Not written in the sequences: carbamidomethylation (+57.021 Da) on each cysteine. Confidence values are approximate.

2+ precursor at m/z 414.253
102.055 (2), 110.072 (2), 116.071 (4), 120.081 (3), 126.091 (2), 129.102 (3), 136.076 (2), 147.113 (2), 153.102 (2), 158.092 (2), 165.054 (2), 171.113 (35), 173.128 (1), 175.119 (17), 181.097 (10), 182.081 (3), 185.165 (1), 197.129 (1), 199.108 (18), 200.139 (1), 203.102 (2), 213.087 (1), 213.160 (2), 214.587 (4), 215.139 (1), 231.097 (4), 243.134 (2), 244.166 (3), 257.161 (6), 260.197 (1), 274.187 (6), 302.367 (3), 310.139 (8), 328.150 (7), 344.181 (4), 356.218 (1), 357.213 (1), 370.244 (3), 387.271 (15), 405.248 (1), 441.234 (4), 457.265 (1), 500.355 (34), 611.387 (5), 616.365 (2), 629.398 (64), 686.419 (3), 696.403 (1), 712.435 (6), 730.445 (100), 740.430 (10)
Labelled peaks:
175.119: y1 +R
274.187: y2 +V
387.271: y3 +I
500.355: y4 +I
629.398: y5 +E
730.445: y6 +T
199.108: b2 +PT
328.150: b3 +E
441.234: b4 +I
158.092: y1-NH3
257.161: y2-NH3
370.244: y3-NH3
611.387: y5-H2O
712.435: y6-H2O
357.213: y6-NH3²⁺
181.097: b2-H2O
310.139: b3-H2O
171.113: a2
405.248: precursor-H2O²⁺
185.165: internal IV-CO
203.102: internal TE-CO
213.087: internal TE-H2O
213.160: internal IV
215.139: internal EI-CO
231.097: internal TE
243.134: internal EI
344.181: internal TEI
356.218: internal EII
457.265: internal TEII
102.055: imm E
Top candidate: PTEIIVR (prob. 99%)
Explained intensity: 87%
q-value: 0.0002

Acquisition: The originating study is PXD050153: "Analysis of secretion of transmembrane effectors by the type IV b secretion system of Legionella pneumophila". Sample species: Legionella pneumophila. Digestion was done with trypsin. Precursors were fragmented using HCD; instrument: Q Exactive.